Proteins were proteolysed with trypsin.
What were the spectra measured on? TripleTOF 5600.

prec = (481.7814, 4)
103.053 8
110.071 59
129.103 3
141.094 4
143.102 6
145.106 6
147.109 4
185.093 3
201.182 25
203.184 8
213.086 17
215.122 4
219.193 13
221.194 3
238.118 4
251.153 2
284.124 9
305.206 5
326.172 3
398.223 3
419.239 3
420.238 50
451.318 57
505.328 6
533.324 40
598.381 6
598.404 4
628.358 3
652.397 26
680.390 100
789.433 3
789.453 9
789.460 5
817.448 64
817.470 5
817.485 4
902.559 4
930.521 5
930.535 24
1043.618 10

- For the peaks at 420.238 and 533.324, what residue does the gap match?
  gap=113.086; residue=leucine or isoleucine (L/I); residue mass=113.084

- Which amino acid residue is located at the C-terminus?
  K, lysine.

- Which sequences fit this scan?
  - [iTRAQ8plex]-DLFHLLPDAFK[iTRAQ8plex]	99%

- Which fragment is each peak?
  [(110.071, "imm. H"), (185.093, "internal PD-CO"), (213.086, "internal PD"), (284.124, "internal PDA"), (326.172, "internal LPD"), (420.238, "b(1)"), (451.318, "y(1)"), (505.328, "a(2)"), (533.324, "b(2)"), (598.381, "y(2)"), (628.358, "b(8)^2+"), (652.397, "a(3)"), (680.390, "b(3)"), (789.453, "a(4)"), (817.448, "b(4)"), (930.535, "b(5)"), (1043.618, "b(6)")]

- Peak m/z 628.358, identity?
  The annotation at m/z 628.358 is b(8)^2+, which stands for the first 8 residues (DLFHLLPD), charge 2+.

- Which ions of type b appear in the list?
  b1, b2, b3, b4, b5, b6 and b8.